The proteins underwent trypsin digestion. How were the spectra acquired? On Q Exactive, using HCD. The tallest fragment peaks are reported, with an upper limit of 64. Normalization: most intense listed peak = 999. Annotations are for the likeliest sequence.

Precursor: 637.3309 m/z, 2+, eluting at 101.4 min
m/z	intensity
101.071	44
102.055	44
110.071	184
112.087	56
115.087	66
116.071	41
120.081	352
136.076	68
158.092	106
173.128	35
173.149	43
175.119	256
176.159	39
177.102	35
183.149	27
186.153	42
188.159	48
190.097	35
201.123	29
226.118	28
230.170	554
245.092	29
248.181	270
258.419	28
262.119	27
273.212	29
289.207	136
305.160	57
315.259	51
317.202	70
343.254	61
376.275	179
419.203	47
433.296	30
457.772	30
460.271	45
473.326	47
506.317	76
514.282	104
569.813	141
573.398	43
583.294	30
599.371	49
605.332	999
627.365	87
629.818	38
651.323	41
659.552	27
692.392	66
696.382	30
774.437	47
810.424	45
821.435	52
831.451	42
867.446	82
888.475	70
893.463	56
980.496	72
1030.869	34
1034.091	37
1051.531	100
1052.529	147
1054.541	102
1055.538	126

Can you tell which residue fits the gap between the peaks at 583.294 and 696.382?
Gap of 113.088 observed, consistent with residue mass 113.084 for leucine or isoleucine (L/I).

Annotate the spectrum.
{"112.087": "immonium R-NH3", "120.081": "immonium F", "158.092": "y1-NH3", "175.119": "y1", "230.170": "whole tag", "289.207": "a1", "305.160": "y2-NH3", "317.202": "b1", "419.203": "y4-NH3", "514.282": "b3-CH4SO", "583.294": "y5", "605.332": "p-CH4SO 2+", "627.365": "b4-CH4SO", "696.382": "y6", "774.437": "b5-CH4SO", "810.424": "y7", "831.451": "b6-CH4SO", "888.475": "b7-CH4SO", "893.463": "y8-CH4SO"}

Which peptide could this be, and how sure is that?
(tmt)-SM(ox)NIFGGFR 99%